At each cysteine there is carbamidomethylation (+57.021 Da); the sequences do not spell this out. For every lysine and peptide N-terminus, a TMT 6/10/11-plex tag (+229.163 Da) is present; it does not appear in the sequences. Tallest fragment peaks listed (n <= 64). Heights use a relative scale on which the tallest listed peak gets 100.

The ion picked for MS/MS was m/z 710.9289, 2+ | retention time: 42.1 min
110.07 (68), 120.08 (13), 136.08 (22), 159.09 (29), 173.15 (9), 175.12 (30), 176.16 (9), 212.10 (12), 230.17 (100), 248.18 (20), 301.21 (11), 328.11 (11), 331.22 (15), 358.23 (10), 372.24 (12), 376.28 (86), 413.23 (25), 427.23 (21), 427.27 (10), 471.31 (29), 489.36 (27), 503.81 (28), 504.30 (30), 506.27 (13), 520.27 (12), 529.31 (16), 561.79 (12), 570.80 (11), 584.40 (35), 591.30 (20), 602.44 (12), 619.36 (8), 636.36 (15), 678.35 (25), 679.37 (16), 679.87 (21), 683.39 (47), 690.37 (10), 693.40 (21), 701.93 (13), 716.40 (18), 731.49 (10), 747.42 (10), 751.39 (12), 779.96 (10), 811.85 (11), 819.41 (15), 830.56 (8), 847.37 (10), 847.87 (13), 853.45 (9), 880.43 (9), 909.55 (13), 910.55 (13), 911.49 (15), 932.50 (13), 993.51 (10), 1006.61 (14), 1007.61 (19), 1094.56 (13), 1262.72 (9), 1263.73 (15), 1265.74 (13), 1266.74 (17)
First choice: TMEVEILK [0.99]
Modified residues: only the fixed ones
Molecular formula: C58[13C]8H115N11[15N]2O18S
Precursor mass error: +1.4 ppm
Intensity explained: 27%
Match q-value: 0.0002
Stretches of unproven order: M2-E3
Fragment assignments: 376.28 y(1), 489.36 y(2), 602.44 y(3), 731.49 y(4), 830.56 y(5), 331.22 b(1), 591.30 b(3), 690.37 b(4), 819.41 b(5), 932.50 b(6), 701.93 p-H2O++, 230.17 cleaved tag

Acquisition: Organism: Oceanidesulfovibrio marinus. Conditions of this sample: run type: fraction series; strain: CS1; material: cells. The peptides come from proteins digested with trypsin. For these measurements the instrument was Q Exactive Plus and fragmentation was done by HCD.